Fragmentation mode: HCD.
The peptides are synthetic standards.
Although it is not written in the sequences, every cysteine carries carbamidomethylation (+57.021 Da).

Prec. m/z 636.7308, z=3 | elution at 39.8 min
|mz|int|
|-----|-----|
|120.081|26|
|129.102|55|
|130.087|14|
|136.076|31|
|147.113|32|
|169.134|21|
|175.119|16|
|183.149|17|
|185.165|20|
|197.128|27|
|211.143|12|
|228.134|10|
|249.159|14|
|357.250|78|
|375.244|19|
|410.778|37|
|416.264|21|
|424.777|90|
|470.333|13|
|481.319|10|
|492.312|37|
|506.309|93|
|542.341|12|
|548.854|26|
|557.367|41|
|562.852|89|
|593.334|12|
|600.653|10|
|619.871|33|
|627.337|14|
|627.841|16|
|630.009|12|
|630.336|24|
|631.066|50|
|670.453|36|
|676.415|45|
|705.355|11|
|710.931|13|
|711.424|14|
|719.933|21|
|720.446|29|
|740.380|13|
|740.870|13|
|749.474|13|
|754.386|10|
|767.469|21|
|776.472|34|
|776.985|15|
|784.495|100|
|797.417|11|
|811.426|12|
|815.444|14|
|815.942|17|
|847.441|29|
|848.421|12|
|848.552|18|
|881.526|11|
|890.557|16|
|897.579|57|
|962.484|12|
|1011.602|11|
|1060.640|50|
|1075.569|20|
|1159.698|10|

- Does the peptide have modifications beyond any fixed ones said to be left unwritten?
  The answer is no.

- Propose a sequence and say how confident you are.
  KPRPKAAVYLNLSLPLK
Certainty: 0.99
Next best: none found

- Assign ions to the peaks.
  y1-H2O 129.102, y1-NH3 130.087, immonium Y 136.076, y1 147.113, int(LP-CO) 183.149, int(LP) 211.143, int(LN) 228.134, y3 357.250, b7++ 375.244, b8-NH3++ 416.264, b8++ 424.777, y4 470.333, b9++ 506.309, y5 557.367, b10++ 562.852, b11++ 619.871, y6 670.453, b12++ 676.415, b13-H2O++ 710.931, b13-NH3++ 711.424, b13++ 719.933, b7 749.474, y7-NH3 767.469, b14++ 776.472, y7 784.495, b8 848.552, y16++ 890.557, y8 897.579, b9 1011.602, y9 1060.640, y10 1159.698

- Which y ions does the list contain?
  y1, y3, y4, y5, y6, y7, y8, y9, y10 and y16.

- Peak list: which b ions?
  b7, b8, b9, b10, b11, b12, b13 and b14.

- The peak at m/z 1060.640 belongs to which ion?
  Ion: y9. m/z: 1060.640. Corresponds to the last 9 residues (YLNLSLPLK), charge 1+.